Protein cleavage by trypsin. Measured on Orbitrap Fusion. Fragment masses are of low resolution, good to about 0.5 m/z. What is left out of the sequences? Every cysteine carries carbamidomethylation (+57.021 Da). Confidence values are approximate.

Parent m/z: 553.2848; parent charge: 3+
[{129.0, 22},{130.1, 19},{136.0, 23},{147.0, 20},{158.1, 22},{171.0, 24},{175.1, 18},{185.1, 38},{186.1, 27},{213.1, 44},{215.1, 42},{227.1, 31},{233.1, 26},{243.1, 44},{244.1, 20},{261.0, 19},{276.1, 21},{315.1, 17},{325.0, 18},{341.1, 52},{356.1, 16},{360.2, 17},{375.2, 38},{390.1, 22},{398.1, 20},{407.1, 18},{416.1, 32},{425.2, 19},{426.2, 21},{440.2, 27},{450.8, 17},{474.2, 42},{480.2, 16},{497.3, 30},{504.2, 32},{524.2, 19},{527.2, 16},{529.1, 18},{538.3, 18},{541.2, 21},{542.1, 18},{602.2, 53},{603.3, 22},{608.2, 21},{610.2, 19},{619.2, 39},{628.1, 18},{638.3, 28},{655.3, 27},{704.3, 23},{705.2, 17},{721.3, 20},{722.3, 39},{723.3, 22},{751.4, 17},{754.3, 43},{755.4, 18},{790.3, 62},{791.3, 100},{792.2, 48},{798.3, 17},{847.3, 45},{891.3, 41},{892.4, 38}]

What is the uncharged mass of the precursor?
(m/z − 1.00728) × 3 = 1656.833 Da.

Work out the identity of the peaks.
147.0 (y1 +K), 360.2 (y3 +NV), 704.3 (y6 +NDD), 791.3 (y7 +S), 227.1 (b2 +IL), 341.1 (b3 +N), 541.2 (b5 +AE), 655.3 (b6 +N), 129.0 (y1-H2O), 524.2 (b5-NH3), 638.3 (b6-NH3), 792.2 (y7 isotope)

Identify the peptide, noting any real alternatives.
  ILNAENIVSNDDNVK - high, 98%